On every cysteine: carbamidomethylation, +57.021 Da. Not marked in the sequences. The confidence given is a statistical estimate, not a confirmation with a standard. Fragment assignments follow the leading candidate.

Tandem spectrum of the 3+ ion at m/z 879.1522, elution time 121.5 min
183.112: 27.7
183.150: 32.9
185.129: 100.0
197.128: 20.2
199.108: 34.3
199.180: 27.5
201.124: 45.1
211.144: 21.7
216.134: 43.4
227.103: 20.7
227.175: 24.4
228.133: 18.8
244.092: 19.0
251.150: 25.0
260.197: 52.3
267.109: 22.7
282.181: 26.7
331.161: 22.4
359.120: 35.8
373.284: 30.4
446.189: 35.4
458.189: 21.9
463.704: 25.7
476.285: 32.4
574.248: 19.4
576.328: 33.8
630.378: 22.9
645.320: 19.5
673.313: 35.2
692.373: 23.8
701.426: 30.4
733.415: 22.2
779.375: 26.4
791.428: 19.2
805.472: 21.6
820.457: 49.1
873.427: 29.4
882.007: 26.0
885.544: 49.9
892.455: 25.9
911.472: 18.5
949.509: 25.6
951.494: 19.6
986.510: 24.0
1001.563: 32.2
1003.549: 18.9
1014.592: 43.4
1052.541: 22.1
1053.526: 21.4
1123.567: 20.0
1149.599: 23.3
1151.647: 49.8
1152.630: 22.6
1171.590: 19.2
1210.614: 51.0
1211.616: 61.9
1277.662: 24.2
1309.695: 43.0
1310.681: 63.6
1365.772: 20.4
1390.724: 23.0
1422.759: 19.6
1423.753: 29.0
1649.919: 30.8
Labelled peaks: {"260.197": "y2", "373.284": "y3", "630.378": "y6", "701.426": "y7", "885.544": "y9", "1014.592": "y10", "1151.647": "y11", "576.328": "y11^2", "1365.772": "y13", "1649.919": "y17", "882.007": "y18^2", "216.134": "b2", "331.161": "b3", "446.189": "b4", "574.248": "b5", "673.313": "b6", "873.427": "b8", "986.510": "b9", "1171.590": "b12", "911.472": "b18^2", "1003.549": "b20^2", "199.108": "b2-NH3", "1123.567": "b23-NH3^2", "645.320": "a6", "228.133": "int(AGV)", "359.120": "int(DDQ)", "458.189": "int(DDQV)"}
Possible identities:
1) SKDDQVTVIGAGVTLHEALAAADLLK 99%
Elemental formula: C115H195N31O39
Precursor mass error: +4.5 ppm
Backbone bonds with an ion: 17 of 25
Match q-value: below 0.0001
Neutral mass: 2634.435 Da
Stretches of unproven order: S1-K2, T7-V8, G10-G12, T14-L15, A21-D23, L25-K26

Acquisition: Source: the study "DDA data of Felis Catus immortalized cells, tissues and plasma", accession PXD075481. Taxon: Felis catus. The sample: material: brain tissue; health: healthy. Digestion protease: trypsin. Fragmentation by HCD; spectra measured on Q Exactive HF.